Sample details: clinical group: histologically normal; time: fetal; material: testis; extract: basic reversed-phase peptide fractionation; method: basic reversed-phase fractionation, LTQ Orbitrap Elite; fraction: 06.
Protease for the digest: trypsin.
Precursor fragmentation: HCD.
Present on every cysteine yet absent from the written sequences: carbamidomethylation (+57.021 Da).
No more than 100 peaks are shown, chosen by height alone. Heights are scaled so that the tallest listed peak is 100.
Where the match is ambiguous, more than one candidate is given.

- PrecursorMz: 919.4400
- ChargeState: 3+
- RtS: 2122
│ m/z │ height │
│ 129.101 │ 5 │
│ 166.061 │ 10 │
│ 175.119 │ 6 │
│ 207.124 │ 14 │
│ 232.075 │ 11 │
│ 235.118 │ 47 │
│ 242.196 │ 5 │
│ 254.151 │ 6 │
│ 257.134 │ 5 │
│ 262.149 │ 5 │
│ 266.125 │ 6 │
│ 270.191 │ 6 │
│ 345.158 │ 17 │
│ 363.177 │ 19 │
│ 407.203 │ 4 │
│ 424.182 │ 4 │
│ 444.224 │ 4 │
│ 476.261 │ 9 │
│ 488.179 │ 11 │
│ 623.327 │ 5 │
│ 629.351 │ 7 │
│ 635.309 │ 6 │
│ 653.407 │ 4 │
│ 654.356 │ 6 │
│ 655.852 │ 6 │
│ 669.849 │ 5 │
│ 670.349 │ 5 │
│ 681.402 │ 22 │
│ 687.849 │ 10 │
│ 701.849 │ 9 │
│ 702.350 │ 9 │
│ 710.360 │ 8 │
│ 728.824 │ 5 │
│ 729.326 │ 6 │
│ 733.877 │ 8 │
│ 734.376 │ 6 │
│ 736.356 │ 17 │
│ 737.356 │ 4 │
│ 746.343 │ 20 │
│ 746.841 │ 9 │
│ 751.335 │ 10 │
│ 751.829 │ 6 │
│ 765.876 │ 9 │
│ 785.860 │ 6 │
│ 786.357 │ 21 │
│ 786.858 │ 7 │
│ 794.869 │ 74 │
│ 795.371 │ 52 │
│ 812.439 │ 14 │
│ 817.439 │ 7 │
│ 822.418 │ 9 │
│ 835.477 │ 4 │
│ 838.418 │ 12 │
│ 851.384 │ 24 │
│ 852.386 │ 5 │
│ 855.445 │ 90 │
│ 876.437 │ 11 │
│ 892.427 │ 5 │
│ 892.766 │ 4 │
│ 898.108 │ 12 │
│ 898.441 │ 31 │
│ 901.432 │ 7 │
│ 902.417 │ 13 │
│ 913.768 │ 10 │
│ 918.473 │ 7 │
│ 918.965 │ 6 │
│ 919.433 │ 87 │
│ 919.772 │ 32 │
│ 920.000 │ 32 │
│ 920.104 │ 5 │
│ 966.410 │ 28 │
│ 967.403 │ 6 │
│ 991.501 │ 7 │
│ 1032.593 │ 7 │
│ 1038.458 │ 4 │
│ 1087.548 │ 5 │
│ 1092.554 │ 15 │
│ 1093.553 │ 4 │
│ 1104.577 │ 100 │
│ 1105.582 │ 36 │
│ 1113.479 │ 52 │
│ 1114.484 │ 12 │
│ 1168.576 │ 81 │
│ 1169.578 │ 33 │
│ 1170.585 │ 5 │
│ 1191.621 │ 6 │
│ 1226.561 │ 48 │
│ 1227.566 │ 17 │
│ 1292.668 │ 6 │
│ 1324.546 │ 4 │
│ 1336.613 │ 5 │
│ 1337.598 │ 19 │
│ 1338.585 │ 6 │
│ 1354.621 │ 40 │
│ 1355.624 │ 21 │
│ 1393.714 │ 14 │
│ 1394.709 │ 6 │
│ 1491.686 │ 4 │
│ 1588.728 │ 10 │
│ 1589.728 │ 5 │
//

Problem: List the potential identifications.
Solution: RIPVSQPGM[+15.9949]ADPHQLFDDTSSAQSR (very high)

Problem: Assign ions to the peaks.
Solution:
1104.577 b11-CH4SO
919.433 p(3+)
1168.576 b11
794.869 y14(2+)
795.371 y14(2+)+i
1113.479 y10
1226.561 y11
235.118 PH internal
1354.621 y12
1105.582 b11-CH4SO+i
1169.578 b11+i
919.772 p(3+)+i
898.441 p-CH4SO(3+)+i
966.410 y9
851.384 y8
681.402 b6
1355.624 y12+i
786.357 y14-NH3(2+)
746.343 y13(2+)
1337.598 y12-NH3
363.177 PHQ internal
736.356 y7
1227.566 y11+i
207.124 PH-CO internal
1114.484 y10+i
898.108 p-CH4SO(3+)
488.179 PGM[+15.9949]AD internal
913.768 p-NH3(3+)
1588.728 y14
476.261 PHQL internal
701.849 b13(2+)
746.841 y13(2+)+i
765.876 b14(2+)
822.418 b15(2+)
702.350 b13(2+)+i
786.858 y14-NH3(2+)+i
266.125 HQ internal
785.860 y14-H2O(2+)
175.119 y1
270.191 b2
635.309 y6
1170.585 b11+2i
623.327 PHQLF internal
262.149 y2
242.196 a2
852.386 y8+i
920.104 p(3+)+2i
1336.613 y12-H2O
1589.728 y14+i
737.356 y7+i
444.224 y4-NH3
1491.686 y13
835.477 b8
653.407 a6
1038.458 y19(2+)

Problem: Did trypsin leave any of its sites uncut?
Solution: Yes: after R1 (1 in all).

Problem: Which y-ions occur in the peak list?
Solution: y1, y2, y6, y7, y8, y9, y10, y11, y12, y13, y14 and y19.